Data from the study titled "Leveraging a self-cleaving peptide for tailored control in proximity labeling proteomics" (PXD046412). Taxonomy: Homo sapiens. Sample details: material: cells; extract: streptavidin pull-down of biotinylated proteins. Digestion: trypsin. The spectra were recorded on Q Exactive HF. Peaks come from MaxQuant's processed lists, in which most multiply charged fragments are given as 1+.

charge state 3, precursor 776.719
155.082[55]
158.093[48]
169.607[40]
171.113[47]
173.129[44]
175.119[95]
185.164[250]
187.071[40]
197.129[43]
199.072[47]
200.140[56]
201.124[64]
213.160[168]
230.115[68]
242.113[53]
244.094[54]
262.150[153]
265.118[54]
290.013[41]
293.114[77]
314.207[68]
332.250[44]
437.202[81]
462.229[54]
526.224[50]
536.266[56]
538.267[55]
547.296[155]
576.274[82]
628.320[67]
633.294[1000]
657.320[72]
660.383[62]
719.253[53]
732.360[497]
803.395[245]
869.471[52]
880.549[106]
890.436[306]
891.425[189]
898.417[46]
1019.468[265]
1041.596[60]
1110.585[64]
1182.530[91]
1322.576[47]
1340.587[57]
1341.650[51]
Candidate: NIRYLSYPYGNPQSAGRDTR
Assignment confidence: very likely, 90%
Elemental formula: C101H154N32O32
Calculated monoisotopic mass: 2327.1407 Da
Explained intensity: 19%
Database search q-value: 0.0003
From protein: Sodium/hydrogen exchanger 4 (SLC9A4, Q6AI14)
Residues the ladder does not order: N1-Y4, S6-N11, Q13-G16, R17-T19
Fragment ions:
| m/z | ion |
|---|---|
| 175.119 | y1 |
| 890.436 | y8 |
| 547.296 | b4 |
| 660.383 | b5 |
| 1341.650 | b11 |
| 891.425 | b16²⁺ |
| 158.093 | y1-NH3 |
| 437.202 | y8-NH3²⁺ |
| 200.140 | a2 |